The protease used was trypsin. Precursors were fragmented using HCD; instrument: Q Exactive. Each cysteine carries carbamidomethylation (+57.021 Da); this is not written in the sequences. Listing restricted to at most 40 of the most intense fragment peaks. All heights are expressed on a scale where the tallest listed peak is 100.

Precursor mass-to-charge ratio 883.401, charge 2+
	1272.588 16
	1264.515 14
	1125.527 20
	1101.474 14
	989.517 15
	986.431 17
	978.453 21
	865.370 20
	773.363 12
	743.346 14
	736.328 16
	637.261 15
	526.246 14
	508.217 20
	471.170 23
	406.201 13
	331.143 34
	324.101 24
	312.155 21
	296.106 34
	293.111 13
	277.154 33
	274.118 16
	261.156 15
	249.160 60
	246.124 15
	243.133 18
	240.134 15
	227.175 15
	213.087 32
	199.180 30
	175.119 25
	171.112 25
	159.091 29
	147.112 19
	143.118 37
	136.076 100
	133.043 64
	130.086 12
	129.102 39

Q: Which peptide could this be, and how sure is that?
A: GICYFFIEVECSNK (firm, 99%)

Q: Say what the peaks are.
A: y1+ = 147.112 | y2+ = 261.156 | y4+ = 508.217 | y5+ = 637.261 | y6+ = 736.328 | y7+ = 865.370 | y8+ = 978.453 | y9+ = 1125.527 | y10+ = 1272.588 | b2+ = 171.112 | b3+ = 331.143 | y1-H2O+ = 129.102 | y1-NH3+ = 130.086 | a2+ = 143.118 | internal CYF = 471.170 | imm(C(cam)) = 133.043 | imm(Y) = 136.076

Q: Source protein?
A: Cytosolic non-specific dipeptidase (CNDP2, Q96KP4), residues 212 to 225.